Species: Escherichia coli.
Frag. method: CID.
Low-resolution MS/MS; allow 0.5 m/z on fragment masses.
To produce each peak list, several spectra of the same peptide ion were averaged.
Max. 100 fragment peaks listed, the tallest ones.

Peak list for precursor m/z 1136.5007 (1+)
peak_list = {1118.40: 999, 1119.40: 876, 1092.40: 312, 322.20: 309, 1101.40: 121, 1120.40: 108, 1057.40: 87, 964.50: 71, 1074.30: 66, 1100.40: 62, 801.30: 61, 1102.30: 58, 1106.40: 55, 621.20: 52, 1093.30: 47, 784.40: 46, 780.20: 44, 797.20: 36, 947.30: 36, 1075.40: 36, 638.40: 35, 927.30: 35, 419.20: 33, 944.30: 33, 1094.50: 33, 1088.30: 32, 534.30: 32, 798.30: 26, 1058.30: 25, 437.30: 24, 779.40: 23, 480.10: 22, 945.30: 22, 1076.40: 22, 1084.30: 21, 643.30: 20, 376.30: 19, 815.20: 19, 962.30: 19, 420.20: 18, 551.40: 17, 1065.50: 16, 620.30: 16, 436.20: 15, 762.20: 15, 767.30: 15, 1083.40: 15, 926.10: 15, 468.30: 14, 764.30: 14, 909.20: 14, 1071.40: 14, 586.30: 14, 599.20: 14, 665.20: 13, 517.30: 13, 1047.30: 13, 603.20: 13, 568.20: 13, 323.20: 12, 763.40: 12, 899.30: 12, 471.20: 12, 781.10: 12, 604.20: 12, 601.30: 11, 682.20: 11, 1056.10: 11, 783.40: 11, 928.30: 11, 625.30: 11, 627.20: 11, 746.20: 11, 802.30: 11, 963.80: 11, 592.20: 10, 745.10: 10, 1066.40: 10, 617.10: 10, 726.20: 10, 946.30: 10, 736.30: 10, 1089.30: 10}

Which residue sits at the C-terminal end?
That is arginine (R).

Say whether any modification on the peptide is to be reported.
The answer is no.

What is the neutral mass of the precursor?
Subtract 1.00728 from the m/z and multiply the result by 1: 1135.493 Da.

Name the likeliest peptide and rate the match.
ATYYSNDFR
Confidence: very strong

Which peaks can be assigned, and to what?
y2+ 322.20, precursor-H2O+ 1118.40

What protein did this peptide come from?
Elongation factor P (efp, P0A6N4), residues 2 to 10.

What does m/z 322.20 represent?
m/z 322.20 represents y2+, namely the last 2 residues (FR), charge 1+.

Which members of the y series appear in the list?
y2.